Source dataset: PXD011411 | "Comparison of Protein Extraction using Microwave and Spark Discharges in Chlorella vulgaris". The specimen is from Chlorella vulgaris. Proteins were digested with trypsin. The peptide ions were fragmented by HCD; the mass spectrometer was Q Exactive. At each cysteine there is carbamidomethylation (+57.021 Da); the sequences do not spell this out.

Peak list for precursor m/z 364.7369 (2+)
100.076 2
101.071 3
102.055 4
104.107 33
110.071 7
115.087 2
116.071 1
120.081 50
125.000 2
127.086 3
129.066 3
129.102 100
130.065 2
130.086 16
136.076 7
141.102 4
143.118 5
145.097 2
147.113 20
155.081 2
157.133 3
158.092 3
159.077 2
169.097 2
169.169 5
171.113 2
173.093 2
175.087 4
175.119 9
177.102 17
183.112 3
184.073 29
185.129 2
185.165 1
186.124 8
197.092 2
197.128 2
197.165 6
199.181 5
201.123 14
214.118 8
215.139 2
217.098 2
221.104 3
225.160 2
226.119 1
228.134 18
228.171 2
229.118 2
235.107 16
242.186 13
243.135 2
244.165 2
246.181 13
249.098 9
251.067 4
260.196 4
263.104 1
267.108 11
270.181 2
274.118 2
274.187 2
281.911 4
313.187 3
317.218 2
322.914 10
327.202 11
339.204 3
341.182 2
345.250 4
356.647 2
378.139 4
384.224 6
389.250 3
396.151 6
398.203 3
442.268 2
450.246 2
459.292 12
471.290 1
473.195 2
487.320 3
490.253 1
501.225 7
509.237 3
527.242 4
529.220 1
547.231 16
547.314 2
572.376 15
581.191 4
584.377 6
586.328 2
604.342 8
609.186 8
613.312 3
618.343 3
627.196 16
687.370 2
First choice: GAIAVGLK (90%)
Chemical formula: C33H61N9O9
Monoisotopic mass: 727.4592 Da
Precursor error: +0.0 ppm
Intensity explained: 24%
Bonds covered: 6 of 7
From protein: Uncharacterized protein (D9Q98_009707, A0A9D4TEX1)
Location: 63-70
Precursor neutral mass: 727.459 Da
Residues whose order the peaks leave open: G1-A2
What each peak is: 101.071 [a2]; 129.066 [b2]; 129.102 [y1-H2O]; 130.086 [y1-NH3]; 147.113 [y1]; 242.186 [y2-H2O]; 244.165 [y5++]; 260.196 [y2]; 313.187 [b4]; 317.218 [y3]; 487.320 [y5]